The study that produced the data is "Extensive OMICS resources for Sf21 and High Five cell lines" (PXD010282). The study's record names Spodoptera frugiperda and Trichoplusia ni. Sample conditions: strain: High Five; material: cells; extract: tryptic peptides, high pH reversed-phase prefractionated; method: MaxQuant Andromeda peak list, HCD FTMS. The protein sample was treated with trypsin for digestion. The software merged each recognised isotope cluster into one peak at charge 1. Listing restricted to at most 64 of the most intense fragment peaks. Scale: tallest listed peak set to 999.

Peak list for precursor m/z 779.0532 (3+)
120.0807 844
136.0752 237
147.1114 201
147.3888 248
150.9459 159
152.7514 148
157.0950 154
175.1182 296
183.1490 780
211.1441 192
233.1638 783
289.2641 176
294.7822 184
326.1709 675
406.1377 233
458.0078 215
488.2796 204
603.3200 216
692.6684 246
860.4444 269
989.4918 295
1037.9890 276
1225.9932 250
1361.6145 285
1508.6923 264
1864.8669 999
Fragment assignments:
  175.1182 y1
  488.2796 y4
  603.3200 y5
  860.4444 y7
  989.4918 y8
  1361.6145 y11
  1508.6923 y12
  1864.8669 y15
  1037.9890 y17(2+)
  233.1638 a2
  183.1490 internal LP-CO
  211.1441 internal LP
  326.1709 internal PID
  120.0807 immonium F
Peptide: FLPIDLQFENEEEKDEIAR, secure, 99%
Chemical formula: C104H159N25O36 | Precursor mass error: -0.1 ppm | Matched intensity: 72% | Bonds covered: 9 of 18 | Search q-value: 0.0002 | From protein: Carboxylic ester hydrolase (LOC113492795, A0A7E5VDE6) | Protein positions: 354-372 | Species: Trichoplusia ni | Observed mass: 2334.138 Da | Order taken from the database: F1-L2, P3-I4, D5-Q7, E9-E11, E13-K14, E16-A18